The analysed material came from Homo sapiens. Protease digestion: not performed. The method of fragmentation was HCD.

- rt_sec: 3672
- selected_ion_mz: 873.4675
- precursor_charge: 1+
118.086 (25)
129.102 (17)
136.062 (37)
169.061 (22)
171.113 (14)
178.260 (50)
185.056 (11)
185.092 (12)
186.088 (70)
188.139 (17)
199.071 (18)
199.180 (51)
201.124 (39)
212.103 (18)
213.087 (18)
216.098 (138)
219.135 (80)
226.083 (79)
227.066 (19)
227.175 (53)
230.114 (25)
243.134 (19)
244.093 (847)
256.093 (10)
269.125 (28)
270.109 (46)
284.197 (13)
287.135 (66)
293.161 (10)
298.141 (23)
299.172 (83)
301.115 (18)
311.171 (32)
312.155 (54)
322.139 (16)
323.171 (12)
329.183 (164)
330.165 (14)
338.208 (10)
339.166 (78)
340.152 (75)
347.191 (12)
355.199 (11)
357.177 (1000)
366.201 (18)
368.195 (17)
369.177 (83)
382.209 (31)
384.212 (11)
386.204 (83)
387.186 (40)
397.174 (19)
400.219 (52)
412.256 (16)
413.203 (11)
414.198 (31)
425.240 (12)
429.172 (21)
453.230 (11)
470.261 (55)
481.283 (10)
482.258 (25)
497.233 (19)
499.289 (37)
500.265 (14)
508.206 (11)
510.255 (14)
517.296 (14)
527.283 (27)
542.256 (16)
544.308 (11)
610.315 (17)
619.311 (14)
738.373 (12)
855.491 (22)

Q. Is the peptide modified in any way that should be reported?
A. The answer is no.

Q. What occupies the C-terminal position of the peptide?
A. Valine, V.

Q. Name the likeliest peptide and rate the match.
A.
  NELIGQTV - 99%

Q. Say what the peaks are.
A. 118.086 -> y1 +V, 219.135 -> y2 +T, 347.191 -> y3 +Q, 517.296 -> y5 +IG, 244.093 -> b2 +NE, 357.177 -> b3 +L, 470.261 -> b4 +I, 527.283 -> b5 +G, 201.124 -> y2-H2O, 386.204 -> y4-H2O, 387.186 -> y4-NH3, 499.289 -> y5-H2O, 453.230 -> b4-NH3, 510.255 -> b5-NH3, 738.373 -> b7-H2O, 216.098 -> a2, 329.183 -> a3, 171.113 -> int. IG, 186.088 -> int. GQ, 199.180 -> int. LI-CO, 212.103 -> int. QT-H2O, 227.175 -> int. LI, 230.114 -> int. QT, 243.134 -> int. EL, 269.125 -> int. GQT-H2O, 284.197 -> int. LIG, 287.135 -> int. GQT, 299.172 -> int. IGQ, 400.219 -> int. IGQT, 412.256 -> int. LIGQ

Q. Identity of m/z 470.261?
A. m/z 470.261 is assigned as b4, that is, the first 4 residues (NELI), charge 1+.